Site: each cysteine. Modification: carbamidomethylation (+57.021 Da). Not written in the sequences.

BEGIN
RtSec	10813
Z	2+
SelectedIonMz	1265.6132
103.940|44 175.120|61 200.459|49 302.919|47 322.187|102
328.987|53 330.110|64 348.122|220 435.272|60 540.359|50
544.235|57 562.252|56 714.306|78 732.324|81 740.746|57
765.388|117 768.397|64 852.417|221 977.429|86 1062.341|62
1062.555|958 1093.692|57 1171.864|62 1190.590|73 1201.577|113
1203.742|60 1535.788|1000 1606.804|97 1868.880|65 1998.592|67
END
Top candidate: MSEITTSSSAPFTQPLSSNEIFR
Probability correct: 90%
Mods: none | Elemental formula: C109H172N28O39S | Monoisotopic mass: 2529.2057 Da | From protein: DNA-directed RNA polymerase III subunit RPC3 (POLR3C, Q9BUI4) | Protein's organism: Homo sapiens
Ions assigned: {"175.120": "y1", "322.187": "y2", "330.110": "b3-H2O", "348.122": "b3", "435.272": "y3", "544.235": "b5-H2O", "562.252": "b5", "732.324": "b7-H2O", "765.388": "y6", "768.397": "y13^2+", "852.417": "y7", "977.429": "b10-H2O", "1062.555": "y9", "1535.788": "y13", "1606.804": "y14"}

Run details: The sample is from Homo sapiens. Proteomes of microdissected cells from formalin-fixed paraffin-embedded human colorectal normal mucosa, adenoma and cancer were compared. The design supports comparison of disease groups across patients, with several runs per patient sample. Conditions of this sample: material: colorectal tissue, microdissected cells (FFPE); clinical group: cancer. Digestion of the proteins employed trypsin. Fragmentation method: HCD.